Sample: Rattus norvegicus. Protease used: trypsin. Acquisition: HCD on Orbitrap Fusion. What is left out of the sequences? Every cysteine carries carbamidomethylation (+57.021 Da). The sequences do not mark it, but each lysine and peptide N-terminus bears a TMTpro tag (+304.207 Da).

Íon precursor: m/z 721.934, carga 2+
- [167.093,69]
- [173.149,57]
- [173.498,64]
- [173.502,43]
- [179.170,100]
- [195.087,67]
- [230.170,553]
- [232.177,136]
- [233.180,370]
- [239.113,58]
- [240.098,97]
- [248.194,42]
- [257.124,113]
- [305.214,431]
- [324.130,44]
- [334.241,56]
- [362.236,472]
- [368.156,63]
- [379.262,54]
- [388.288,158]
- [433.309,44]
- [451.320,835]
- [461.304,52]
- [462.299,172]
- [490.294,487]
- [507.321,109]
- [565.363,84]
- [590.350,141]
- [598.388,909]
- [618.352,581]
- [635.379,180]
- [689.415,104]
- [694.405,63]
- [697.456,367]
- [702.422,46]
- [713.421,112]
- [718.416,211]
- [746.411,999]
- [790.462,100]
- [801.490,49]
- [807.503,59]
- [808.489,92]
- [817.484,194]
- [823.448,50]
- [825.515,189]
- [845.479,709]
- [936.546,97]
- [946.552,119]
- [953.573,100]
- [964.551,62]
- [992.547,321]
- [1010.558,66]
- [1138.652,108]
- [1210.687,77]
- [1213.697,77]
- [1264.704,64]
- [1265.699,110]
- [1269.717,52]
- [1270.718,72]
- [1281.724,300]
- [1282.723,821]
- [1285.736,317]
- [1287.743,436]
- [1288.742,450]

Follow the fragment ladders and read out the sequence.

Taking the precursor at m/z 721.934 with its charge of 2+, we get a neutral mass of 1441.853 Da.

Series: y; read from: C-terminus; start: water plus a proton (19.018):
y1 451.320: +432.302 = K(+304.21)
y2 598.388: +147.068 = F
y3 697.456: +99.068 = V
y4 825.515: +128.059 = Q
y5 953.573: +128.058 = Q
Difference between MH+ and the last y ion: 489.29 = a gap that fits A + N, or G + Q, after taking off the terminal +304.21 (order open)

b series read N-terminus first; origin at a proton (1.007):
b1 362.236: +361.229 = G with the terminal +304.21
b2 490.294: +128.058 = Q
b3 618.352: +128.058 = Q
b4 746.411: +128.059 = Q
b5 845.479: +99.068 = V
b6 992.547: +147.068 = F
The whole peptide (MH+ - H2O) lies 432.30 above the last b ion, matching K(+304.21)

The matching peptide is GQQQVFK; 1441.854 Da is its calculated mass.

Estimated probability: 99%
Peaks accounted for: 257.124 -> int QQ; 305.214 -> intact tag; 334.241 -> a1; 362.236 -> b1; 433.309 -> y1-H2O; 451.320 -> y1; 462.299 -> a2; 490.294 -> b2; 598.388 -> y2; 618.352 -> b3; 697.456 -> y3; 713.421 -> precursor-NH3++; 718.416 -> a4; 746.411 -> b4; 807.503 -> y4-H2O; 808.489 -> y4-NH3; 817.484 -> a5; 825.515 -> y4; 845.479 -> b5; 936.546 -> y5-NH3; 953.573 -> y5; 964.551 -> a6; 992.547 -> b6
Likely interfering peptide: GVEVTVGHEQEEGGK, charge 3, m/z 721.72; its peaks: 461.304 -> b2; 565.363 -> y3; 590.350 -> b3; 689.415 -> b4; 694.405 -> y4; 790.462 -> b5; 823.448 -> y5; 946.552 -> b7